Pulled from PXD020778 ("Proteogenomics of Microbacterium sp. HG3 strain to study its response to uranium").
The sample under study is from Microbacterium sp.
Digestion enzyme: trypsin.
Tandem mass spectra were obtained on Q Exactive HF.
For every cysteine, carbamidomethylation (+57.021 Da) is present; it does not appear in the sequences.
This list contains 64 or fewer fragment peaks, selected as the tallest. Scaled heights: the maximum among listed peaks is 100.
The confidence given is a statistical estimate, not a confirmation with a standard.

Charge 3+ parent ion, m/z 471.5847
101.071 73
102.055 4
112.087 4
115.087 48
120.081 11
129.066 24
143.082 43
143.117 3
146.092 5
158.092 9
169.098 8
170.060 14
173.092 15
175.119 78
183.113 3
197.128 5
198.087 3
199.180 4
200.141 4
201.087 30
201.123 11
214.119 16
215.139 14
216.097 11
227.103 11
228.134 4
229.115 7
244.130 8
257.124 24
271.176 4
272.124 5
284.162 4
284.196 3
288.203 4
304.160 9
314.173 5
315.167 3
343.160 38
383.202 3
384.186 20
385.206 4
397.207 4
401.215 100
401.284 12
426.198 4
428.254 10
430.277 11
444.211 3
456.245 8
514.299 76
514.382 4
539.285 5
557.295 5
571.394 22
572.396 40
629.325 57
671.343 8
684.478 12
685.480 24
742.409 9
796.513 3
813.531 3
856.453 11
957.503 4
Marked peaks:
175.119: y_1 +R
304.160: y_2 +E
401.215: y_3 +P
514.299: y_4 +L
629.325: y_5 +D
315.167: y_5++
742.409: y_6 +L
856.453: y_7 +N
957.503: y_8 +T
143.082: b_2 +AA
214.119: b_3 +A
343.160: b_4 +E
456.245: b_5 +I
557.295: b_6 +T
671.343: b_7 +N
158.092: y_1-NH3
383.202: y_3-H2O
384.186: y_3-NH3
539.285: b_6-H2O
115.087: a_2
428.254: a_5
173.092: internal AE-CO
197.128: internal IT-H2O
198.087: internal TN-H2O
200.141: internal NL-CO
201.087: internal AE
215.139: internal IT
216.097: internal TN
227.103: internal PE
228.134: internal NL
272.124: internal AAE
314.173: internal AEI
385.206: internal AAEI
444.211: internal TNLD
102.055: immonium E
112.087: immonium R-NH3
Proposed peptide: AAAEITNLDLPER
Est. probability: 99%
Other contenders: n/a
Calculated mass: 1411.7307 Da; Cleavages seen: 11 of 12; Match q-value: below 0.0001; Order not fixed by the main ion series: none